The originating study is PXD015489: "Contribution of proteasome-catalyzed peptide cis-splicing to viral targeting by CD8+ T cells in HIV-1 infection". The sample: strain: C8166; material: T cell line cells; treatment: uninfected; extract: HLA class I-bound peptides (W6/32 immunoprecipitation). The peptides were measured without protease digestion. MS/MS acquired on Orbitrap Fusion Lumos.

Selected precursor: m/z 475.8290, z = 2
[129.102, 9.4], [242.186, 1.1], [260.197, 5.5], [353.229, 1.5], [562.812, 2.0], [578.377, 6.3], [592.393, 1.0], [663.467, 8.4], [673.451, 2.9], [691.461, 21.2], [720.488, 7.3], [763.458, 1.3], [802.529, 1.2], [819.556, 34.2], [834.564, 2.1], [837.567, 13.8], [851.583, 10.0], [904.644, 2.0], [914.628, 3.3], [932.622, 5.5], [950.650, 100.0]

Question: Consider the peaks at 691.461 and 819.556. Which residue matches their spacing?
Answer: Between the peaks lies a gap of 128.095, matching lysine (K), for which the residue mass is 128.095.

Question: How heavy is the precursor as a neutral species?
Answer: Evaluating 2 × (m/z − 1.00728) gives 949.643 Da.

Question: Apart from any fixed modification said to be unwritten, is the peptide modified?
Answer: None.

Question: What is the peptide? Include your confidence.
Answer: {"VPRPKIKL": "very strong"}

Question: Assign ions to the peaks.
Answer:
242.186: y2-H2O+
260.197: y2+
353.229: b3+
578.377: b5+
592.393: internal-PRPKI
663.467: a6+
673.451: b6-H2O+
691.461: b6+
720.488: internal-PRPKIK
802.529: b7-NH3+
819.556: b7+
834.564: y7-NH3+
851.583: y7+
950.650: precursor+

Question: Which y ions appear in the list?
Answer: y2 and y7.

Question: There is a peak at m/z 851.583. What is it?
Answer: That's y7+ at m/z 851.583, in other words the last 7 residues (PRPKIKL), charge 1+.

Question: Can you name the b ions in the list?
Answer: b3, b5, b6 and b7.

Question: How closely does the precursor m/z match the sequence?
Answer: That is an error of -0.2 ppm, since the calculated m/z is 475.8291.